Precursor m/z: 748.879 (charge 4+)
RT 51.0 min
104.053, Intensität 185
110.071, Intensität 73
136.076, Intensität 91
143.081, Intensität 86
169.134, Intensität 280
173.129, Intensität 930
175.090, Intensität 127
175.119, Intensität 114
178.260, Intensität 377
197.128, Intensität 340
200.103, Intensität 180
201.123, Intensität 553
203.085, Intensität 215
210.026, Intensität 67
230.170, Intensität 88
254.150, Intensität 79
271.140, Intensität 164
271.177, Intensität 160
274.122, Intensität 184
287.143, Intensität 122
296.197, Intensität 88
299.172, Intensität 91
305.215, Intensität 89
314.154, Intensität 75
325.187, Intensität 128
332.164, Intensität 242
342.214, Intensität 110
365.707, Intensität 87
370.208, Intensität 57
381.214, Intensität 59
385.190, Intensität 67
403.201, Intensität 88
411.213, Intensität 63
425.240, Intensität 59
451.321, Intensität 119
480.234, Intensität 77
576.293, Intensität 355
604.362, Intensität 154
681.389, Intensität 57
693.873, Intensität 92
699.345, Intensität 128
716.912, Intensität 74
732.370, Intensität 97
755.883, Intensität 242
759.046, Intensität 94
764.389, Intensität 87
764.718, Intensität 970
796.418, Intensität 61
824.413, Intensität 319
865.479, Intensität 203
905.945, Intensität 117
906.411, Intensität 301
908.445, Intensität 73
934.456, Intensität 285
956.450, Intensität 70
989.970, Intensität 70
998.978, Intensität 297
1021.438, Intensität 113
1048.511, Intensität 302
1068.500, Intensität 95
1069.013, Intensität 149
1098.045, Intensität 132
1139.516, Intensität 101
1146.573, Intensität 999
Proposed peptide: SIMAAAGVPVVEGYHGK[TMTpro]DQSDQC[Carbamidomethyl]LR [99%]
Mods: a TMTpro tag on K17 and carbamidomethylation on C23
Share of listed intensity explained: 79%
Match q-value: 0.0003
From protein: Methylcrotonoyl-CoA carboxylase subunit alpha, mitochondrial (Mccc1, Q99MR8)
Position in protein: 164-188
Residues whose order the peaks leave open: S1-I2, A5-V8, G16-K17, Q19-D21, Q22-L24
Peak annotations: 175.119 [y1], 576.293 [y4], 906.411 [y7], 1021.438 [y8], 755.883 [y10 2+], 824.413 [y11 2+], 905.945 [y12 2+], 934.456 [y13 2+], 998.978 [y14 2+], 1048.511 [y15 2+], 699.345 [y15 3+], 1098.045 [y16 2+], 732.370 [y16 3+], 1146.573 [y17 2+], 764.718 [y17 3+], 201.123 [b2], 332.164 [b3], 403.201 [b4], 271.177 [y2-NH3], 989.970 [y14-H2O 2+], 314.154 [b3-H2O], 385.190 [b4-H2O], 173.129 [a2], 143.081 [internal-AA], 169.134 [internal-VP-CO], 175.090 [internal-MA-CO], 197.128 [internal-VP], 200.103 [internal-AAG], 203.085 [internal-MA], 254.150 [internal-GVP], 271.140 [internal-AAAG], 274.122 [internal-C[Carbamidomethyl]L], 296.197 [internal-VPV], 299.172 [internal-AAGV], 325.187 [internal-AGVP], 425.240 [internal-PVVE], 104.053 [immonium M], 110.071 [immonium H], 136.076 [immonium Y], 305.215 [tag ion]

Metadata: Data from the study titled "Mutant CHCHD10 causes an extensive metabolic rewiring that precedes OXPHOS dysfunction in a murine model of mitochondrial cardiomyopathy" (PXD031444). The sample derives from Mus musculus. Conditions of this sample: material: heart. The enzyme used for digestion was trypsin. Instrument: Orbitrap Fusion Lumos; fragmentation: HCD.